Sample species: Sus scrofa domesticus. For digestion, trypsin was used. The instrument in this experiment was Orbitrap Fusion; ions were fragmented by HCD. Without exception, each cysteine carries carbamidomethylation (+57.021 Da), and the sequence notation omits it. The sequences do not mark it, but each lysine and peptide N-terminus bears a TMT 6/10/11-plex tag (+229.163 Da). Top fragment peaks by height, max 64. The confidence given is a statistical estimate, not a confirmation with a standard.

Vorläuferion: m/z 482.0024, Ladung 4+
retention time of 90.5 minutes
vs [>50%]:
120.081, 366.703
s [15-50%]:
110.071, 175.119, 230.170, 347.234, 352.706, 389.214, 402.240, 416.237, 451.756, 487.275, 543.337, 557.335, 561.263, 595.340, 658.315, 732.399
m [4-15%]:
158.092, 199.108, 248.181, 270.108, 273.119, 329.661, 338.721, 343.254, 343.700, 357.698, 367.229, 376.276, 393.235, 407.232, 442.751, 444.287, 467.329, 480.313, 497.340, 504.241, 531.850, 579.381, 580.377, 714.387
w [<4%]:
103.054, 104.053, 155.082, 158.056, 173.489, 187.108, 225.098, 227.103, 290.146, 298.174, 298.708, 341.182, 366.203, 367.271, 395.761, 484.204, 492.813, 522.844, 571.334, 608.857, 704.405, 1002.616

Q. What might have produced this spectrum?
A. HLDHVAAFFPGDVDR (prob. 0.99)

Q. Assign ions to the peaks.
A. 175.119 -> y1 | 290.146 -> y2 | 389.214 -> y3 | 504.241 -> y4 | 561.263 -> y5 | 658.315 -> y6 | 329.661 -> y6++ | 367.229 -> b1 | 480.313 -> b2 | 595.340 -> b3 | 298.174 -> b3++ | 732.399 -> b4 | 366.703 -> b4++ | 416.237 -> b5++ | 451.756 -> b6++ | 487.275 -> b7++ | 158.092 -> y1-NH3 | 273.119 -> y2-NH3 | 714.387 -> b4-H2O | 357.698 -> b4-H2O++ | 407.232 -> b5-H2O++ | 442.751 -> b6-H2O++ | 704.405 -> a4 | 155.082 -> internal PG | 270.108 -> internal PGD | 484.204 -> internal PGDVD | 110.071 -> imm. H | 120.081 -> imm. F | 230.170 -> tag ion

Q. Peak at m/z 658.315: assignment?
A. The m/z 658.315 peak is y6, meaning the last 6 residues (PGDVDR), charge 1+.

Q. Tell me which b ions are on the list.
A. b1, b2, b3, b4, b5, b6 and b7.